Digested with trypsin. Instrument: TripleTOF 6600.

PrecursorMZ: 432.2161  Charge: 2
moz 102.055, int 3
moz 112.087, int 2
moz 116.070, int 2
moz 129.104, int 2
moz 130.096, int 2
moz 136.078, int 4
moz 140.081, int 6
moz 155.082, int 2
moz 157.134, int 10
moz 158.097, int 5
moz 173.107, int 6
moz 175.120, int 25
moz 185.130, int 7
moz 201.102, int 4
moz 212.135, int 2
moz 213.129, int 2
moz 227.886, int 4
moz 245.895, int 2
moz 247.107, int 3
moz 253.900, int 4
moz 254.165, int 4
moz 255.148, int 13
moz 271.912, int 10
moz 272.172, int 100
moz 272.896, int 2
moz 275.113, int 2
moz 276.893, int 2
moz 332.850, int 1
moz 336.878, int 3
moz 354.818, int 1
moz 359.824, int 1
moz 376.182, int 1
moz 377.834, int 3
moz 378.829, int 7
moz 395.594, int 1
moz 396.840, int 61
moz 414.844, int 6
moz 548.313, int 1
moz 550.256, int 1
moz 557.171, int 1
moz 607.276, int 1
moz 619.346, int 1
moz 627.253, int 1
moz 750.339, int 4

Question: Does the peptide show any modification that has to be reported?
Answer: No, nothing to report.

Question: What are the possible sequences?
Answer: {"IAEYDPR": "95%"}

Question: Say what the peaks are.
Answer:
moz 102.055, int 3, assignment imm E
moz 112.087, int 2, assignment imm R-NH3
moz 116.070, int 2, assignment unknown
moz 129.104, int 2, assignment unknown
moz 130.096, int 2, assignment unknown
moz 136.078, int 4, assignment imm Y
moz 140.081, int 6, assignment unknown
moz 155.082, int 2, assignment unknown
moz 157.134, int 10, assignment a2
moz 158.097, int 5, assignment unknown
moz 173.107, int 6, assignment unknown
moz 175.120, int 25, assignment y1
moz 185.130, int 7, assignment b2
moz 201.102, int 4, assignment unknown
moz 212.135, int 2, assignment unknown
moz 213.129, int 2, assignment unknown
moz 227.886, int 4, assignment unknown
moz 245.895, int 2, assignment unknown
moz 247.107, int 3, assignment unknown
moz 253.900, int 4, assignment unknown
moz 254.165, int 4, assignment unknown
moz 255.148, int 13, assignment y2-NH3
moz 271.912, int 10, assignment unknown
moz 272.172, int 100, assignment y2
moz 272.896, int 2, assignment unknown
moz 275.113, int 2, assignment unknown
moz 276.893, int 2, assignment unknown
moz 332.850, int 1, assignment unknown
moz 336.878, int 3, assignment unknown
moz 354.818, int 1, assignment unknown
moz 359.824, int 1, assignment unknown
moz 376.182, int 1, assignment unknown
moz 377.834, int 3, assignment unknown
moz 378.829, int 7, assignment unknown
moz 395.594, int 1, assignment unknown
moz 396.840, int 61, assignment unknown
moz 414.844, int 6, assignment unknown
moz 548.313, int 1, assignment unknown
moz 550.256, int 1, assignment y4
moz 557.171, int 1, assignment unknown
moz 607.276, int 1, assignment unknown
moz 619.346, int 1, assignment unknown
moz 627.253, int 1, assignment unknown
moz 750.339, int 4, assignment y6

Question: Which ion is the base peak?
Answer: Identity of m/z 272.172: y2 - the last 2 residues (PR), charge 1+.

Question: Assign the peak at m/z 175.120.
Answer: That's y1 at m/z 175.120, in other words the last residue (R), charge 1+.

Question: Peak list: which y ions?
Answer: y1, y2, y4 and y6.

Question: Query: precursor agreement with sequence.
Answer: Calculated m/z: 432.2165; error: -1.0 ppm.